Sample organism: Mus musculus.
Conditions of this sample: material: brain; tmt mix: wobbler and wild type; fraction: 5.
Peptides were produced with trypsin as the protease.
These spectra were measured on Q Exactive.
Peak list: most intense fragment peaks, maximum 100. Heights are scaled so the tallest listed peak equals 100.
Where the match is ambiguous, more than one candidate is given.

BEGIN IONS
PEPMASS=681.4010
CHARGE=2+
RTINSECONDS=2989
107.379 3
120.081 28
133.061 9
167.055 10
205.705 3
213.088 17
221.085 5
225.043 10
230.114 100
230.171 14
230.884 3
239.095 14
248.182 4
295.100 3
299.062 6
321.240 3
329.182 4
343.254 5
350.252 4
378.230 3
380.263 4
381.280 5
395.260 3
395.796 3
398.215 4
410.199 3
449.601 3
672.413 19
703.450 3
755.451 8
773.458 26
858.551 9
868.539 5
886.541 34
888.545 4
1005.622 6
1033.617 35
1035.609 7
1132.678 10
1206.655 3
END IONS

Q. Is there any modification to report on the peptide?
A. Affirmative: a TMT 6/10/11-plex tag on the N-terminus.

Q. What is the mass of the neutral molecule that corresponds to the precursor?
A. 1360.787 Da. Working: subtract the proton mass 1.00728 from the m/z, then multiply by 2.

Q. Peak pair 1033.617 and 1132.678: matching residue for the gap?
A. Gap 99.061: valine (V), residue mass 99.068.

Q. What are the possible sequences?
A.
  (+229.16)-LTLDTIFVPN (secure, 99%)

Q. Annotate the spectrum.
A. y1 (133.061); y2 (230.114); y3 (329.182); b1 (343.254); b4 (672.413); b5 (773.458); b6 (886.541); b7 (1033.617); b8 (1132.678); y2-NH3 (213.088); b5-H2O (755.451); b6-H2O (868.539); a6 (858.551); a7 (1005.622); imm. F (120.081); tag ion (230.171)